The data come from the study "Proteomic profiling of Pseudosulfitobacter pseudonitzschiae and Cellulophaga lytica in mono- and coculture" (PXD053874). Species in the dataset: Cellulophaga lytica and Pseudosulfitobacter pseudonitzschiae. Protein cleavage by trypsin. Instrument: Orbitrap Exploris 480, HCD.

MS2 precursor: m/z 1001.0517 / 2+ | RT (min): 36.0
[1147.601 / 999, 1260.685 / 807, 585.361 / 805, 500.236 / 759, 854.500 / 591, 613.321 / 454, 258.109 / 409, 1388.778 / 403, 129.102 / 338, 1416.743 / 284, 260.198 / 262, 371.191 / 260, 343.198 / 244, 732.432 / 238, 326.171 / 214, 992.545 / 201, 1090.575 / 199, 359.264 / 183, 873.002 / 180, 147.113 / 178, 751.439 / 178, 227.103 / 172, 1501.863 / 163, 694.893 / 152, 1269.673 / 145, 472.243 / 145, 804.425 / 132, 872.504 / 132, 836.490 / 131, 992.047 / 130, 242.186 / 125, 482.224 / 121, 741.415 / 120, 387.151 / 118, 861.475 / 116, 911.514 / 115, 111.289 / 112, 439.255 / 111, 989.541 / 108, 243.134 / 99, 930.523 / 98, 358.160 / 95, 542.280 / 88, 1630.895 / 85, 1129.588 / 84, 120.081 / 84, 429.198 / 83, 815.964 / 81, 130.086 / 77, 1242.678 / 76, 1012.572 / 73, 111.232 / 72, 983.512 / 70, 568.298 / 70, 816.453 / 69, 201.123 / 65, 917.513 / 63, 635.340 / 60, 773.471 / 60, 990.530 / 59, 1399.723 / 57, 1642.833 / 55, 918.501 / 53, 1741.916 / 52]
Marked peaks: 147.11 [y1]; 260.20 [y2]; 359.26 [y3]; 585.36 [y5]; 732.43 [y6]; 861.48 [y7]; 989.54 [y8]; 1090.58 [y9]; 1147.60 [y10]; 1260.69 [y11]; 1388.78 [y12]; 694.89 [y12^2]; 1501.86 [y13]; 751.44 [y13^2]; 1630.90 [y14]; 815.96 [y14^2]; 872.50 [y15^2]; 258.11 [b3]; 371.19 [b4]; 500.24 [b5]; 613.32 [b6]; 741.42 [b7]; 854.50 [b8]; 911.51 [b9]; 1012.57 [b10]; 1269.67 [b12]; 635.34 [b12^2]; 1416.74 [b13]; 1642.83 [b15]; 1741.92 [b16]; 129.10 [y1-H2O]; 130.09 [y1-NH3]; 242.19 [y2-H2O]; 1129.59 [y10-H2O]; 1242.68 [y11-H2O]; 482.22 [b5-H2O]; 836.49 [b8-H2O]; 1399.72 [b13-NH3]; 343.20 [a4]; 472.24 [a5]; 992.05 [p-H2O^2]; 992.55 [p-NH3^2]; 227.10 [internal PE]; 243.13 [internal IE]; 326.17 [internal PEV]; 358.16 [internal DIE]; 429.20 [internal ADIE]; 439.26 [internal PEVL]; 120.08 [immonium F]; 873.00 [y15^2 M+1]
Top hit: AADIELKLGTQEFPEVLK
Estimated confidence: 99%
Modifications: none | Backbone bonds with an ion: 14 of 17 | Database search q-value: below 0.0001 | From protein: TonB-dependent receptor plug (Celly_1082, F0REV6) | Position in protein: 126-143 | Organism: Cellulophaga lytica | Observed mass: 2000.089 Da | Order taken from the database: A1-D3, P14-E15